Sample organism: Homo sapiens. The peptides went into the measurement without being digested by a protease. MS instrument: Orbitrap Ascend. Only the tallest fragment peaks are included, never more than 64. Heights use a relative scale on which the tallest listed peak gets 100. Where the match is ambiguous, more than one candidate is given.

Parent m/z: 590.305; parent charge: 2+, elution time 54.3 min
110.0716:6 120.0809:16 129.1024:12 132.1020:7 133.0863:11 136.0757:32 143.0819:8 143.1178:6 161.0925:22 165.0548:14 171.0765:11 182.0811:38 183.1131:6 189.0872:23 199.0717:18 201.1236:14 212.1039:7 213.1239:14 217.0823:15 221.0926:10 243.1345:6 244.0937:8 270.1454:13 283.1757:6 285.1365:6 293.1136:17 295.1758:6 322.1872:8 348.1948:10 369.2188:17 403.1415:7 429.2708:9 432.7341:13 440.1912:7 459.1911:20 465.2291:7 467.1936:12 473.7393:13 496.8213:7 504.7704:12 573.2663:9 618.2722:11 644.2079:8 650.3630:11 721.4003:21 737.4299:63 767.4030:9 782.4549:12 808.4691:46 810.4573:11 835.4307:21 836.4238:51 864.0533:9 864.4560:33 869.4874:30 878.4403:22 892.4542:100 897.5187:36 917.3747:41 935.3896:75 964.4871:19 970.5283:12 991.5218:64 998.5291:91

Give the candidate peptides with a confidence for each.
STVGPRLASEY (prob. 99%)

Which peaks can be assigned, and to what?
{"182.0811": "y(1)", "835.4307": "y(7)", "892.4542": "y(8)", "991.5218": "y(9)", "189.0872": "b(2)", "782.4549": "b(8)", "869.4874": "b(9)", "998.5291": "b(10)", "293.1136": "y(2)-H2O", "171.0765": "b(2)-H2O", "270.1454": "b(3)-H2O", "161.0925": "a(2)", "970.5283": "a(10)", "136.0757": "imm(Y)"}
Likely co-fragmented peptide: DTQDANTIFR [z=2] - b(2) 217.0823, y(2) 322.1872, y(5) 650.3630, y(6) 721.4003, y(7) 836.4238, y(8) 964.4871